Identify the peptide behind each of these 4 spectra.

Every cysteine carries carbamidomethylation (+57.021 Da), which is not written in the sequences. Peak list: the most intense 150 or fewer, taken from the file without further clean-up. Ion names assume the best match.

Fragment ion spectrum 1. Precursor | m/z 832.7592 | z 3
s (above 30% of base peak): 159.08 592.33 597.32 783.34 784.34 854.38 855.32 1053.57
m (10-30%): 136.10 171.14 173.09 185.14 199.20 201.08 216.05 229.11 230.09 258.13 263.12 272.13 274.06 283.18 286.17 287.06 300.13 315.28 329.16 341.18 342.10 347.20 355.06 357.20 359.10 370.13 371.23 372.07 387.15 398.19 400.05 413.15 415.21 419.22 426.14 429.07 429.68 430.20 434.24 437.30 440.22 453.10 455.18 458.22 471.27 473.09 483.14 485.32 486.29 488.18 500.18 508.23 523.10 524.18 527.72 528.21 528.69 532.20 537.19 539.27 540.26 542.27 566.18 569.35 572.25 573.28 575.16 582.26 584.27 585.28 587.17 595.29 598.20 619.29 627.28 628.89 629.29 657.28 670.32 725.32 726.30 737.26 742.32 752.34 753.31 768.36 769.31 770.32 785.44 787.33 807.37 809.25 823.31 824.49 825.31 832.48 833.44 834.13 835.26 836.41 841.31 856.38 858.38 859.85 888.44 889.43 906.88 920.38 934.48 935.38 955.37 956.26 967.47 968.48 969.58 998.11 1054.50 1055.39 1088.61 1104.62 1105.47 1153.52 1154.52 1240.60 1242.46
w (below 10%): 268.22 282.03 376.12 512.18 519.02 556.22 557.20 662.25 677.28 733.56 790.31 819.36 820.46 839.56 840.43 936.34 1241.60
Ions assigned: 136.10 Imm-Y; 159.08 Imm-W; 230.09 b2; 329.16 y3-H2O; 342.10 b3-NH3; 347.20 y3; 359.10 b3; 434.24 y4; 455.18 b4-H2O; 473.09 b4; 572.25 b5; 573.28 b5 13C; 597.32 y5; 598.20 y5 13C; 628.89 b12²⁺; 726.30 y6; 769.31 b7-H2O; 770.32 b7-NH3; 783.34 y7; 787.33 b7; 841.31 b8-NH3; 854.38 y8; 855.32 y8 13C; 858.38 b8; 967.47 y9; 1153.52 y10; 1154.52 y10 13C; 1240.60 y11; 1241.60 y11 13C
Candidates:
1. TQENVSQAITLASWLAGEYSSIK (99%)
Modified residues: none | Calculated mass: 2495.2544 Da | Cleavages seen: 15 of 22 | Species: Trichodesmium erythraeum

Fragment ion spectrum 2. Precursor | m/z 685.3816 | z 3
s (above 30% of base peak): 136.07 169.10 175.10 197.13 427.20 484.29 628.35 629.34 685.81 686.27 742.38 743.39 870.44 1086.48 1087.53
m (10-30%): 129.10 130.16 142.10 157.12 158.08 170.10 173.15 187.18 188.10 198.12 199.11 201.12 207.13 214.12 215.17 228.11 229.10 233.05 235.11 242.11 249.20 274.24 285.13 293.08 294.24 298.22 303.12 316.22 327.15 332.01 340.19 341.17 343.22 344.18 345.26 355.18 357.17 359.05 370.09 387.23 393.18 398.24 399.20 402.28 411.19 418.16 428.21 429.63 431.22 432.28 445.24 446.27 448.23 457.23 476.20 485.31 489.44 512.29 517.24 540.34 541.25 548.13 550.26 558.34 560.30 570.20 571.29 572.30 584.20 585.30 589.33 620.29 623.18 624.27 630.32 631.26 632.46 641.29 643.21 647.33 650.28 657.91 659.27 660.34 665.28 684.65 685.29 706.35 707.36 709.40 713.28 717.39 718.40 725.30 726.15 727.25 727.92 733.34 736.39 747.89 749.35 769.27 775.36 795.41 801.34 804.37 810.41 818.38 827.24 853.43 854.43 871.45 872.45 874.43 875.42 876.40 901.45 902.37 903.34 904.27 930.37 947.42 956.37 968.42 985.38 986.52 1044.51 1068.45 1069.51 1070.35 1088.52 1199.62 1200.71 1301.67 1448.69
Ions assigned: 157.12 y1-H2O; 158.08 y1-NH3; 175.10 y1; 187.18 a2; 197.13 b2-H2O; 215.17 b2; 274.24 y2; 387.23 y3; 393.18 b4-H2O; 411.19 b4; 484.29 y4; 485.31 y4 13C; 571.29 y5; 589.33 b6-H2O; 628.35 y6; 736.39 b7-H2O; 742.38 y7; 743.39 y7 13C; 853.43 y8-NH3; 854.43 y8-NH3 13C; 870.44 y8; 871.45 y8 13C; 985.38 y9; 1069.51 b10 or y10-NH3; 1086.48 y10; 1199.62 y11; 1200.71 y11 13C
Candidates:
1. LTPVPVFTITDQNGSPLVR (99%)
Modified residues: none | Calculated mass: 2053.1208 Da | Cleavages seen: 13 of 18 | Species: Trichodesmium erythraeum

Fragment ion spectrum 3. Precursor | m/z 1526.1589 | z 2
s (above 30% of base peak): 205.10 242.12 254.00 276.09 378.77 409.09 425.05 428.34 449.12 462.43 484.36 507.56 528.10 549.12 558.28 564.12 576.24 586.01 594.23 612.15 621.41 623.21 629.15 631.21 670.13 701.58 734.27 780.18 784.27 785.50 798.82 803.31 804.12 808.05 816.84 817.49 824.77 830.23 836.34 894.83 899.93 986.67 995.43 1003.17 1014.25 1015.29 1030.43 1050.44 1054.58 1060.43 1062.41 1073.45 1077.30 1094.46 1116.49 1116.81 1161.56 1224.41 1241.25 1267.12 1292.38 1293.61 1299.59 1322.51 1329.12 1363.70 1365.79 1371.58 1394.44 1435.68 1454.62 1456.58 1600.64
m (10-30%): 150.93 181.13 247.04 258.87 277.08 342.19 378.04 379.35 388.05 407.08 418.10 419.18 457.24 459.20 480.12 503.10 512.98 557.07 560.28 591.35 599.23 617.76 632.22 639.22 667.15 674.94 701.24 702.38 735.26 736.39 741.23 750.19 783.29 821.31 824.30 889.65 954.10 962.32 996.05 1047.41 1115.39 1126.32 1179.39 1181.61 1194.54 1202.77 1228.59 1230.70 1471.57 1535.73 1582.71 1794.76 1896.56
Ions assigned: 205.10 b2; 276.09 b3; 379.35 y3; 621.41 y5; 1014.25 b9; 1050.44 y10; 1115.39 a10; 1179.39 y11; 1292.38 y12; 1363.70 y13; 1535.73 y15
Candidates:
1. GFAFVEM[Oxidation]ESEDEETAAIEGLDGSELM[Oxidation]GR (90%)
Modified residues: oxidation on M7 and oxidation on M26 | Calculated mass: 3050.3009 Da | Cleavages seen: 10 of 27 | Species: Trichodesmium erythraeum

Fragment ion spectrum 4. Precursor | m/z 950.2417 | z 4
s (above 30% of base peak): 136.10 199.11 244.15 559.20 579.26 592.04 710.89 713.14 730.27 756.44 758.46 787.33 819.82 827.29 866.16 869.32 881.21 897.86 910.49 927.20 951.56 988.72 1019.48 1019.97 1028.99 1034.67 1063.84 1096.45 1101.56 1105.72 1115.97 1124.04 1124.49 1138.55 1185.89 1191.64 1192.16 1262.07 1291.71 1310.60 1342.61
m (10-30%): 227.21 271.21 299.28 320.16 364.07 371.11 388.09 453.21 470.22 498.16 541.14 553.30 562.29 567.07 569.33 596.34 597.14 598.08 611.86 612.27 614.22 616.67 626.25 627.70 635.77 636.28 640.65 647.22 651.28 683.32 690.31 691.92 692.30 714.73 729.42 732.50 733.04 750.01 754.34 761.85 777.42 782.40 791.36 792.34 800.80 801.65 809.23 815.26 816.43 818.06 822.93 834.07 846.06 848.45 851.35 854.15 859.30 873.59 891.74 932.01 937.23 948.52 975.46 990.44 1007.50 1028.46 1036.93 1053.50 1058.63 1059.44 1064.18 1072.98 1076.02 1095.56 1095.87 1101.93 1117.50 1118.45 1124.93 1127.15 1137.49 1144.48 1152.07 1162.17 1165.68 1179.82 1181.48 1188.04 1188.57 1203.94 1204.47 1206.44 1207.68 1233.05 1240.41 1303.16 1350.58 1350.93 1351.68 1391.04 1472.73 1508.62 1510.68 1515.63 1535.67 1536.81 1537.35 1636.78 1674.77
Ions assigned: 199.11 a2; 227.21 b2; 388.09 y3; 626.25 b6; 859.30 y7; 975.46 y17²⁺; 988.72 y8; 1019.48 y18²⁺; 1101.56 y29³⁺; 1117.50 y9; 1118.45 y9 13C; 1124.04 y20²⁺; 1188.04 y21²⁺; 1191.64 y32³⁺; 1204.47 y10; 1291.71 y11; 1310.60 b12; 1350.93 y24²⁺
Candidates:
1. IIAAQETENKPDIKPISNSLQESSSEEKTELVNR (98%)
Modified residues: none | Calculated mass: 3796.9331 Da | Cleavages seen: 15 of 33 | Species: Trichodesmium erythraeum

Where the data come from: The sample comes from Trichodesmium erythraeum IMS101. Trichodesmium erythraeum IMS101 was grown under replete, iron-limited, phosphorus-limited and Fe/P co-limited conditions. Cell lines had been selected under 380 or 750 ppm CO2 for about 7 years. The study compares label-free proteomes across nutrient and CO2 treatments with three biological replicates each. Digestion was done with trypsin. The mass spectrometer used for acquisition was Orbitrap Fusion. Fragment m/z values are accurate only to about 0.5.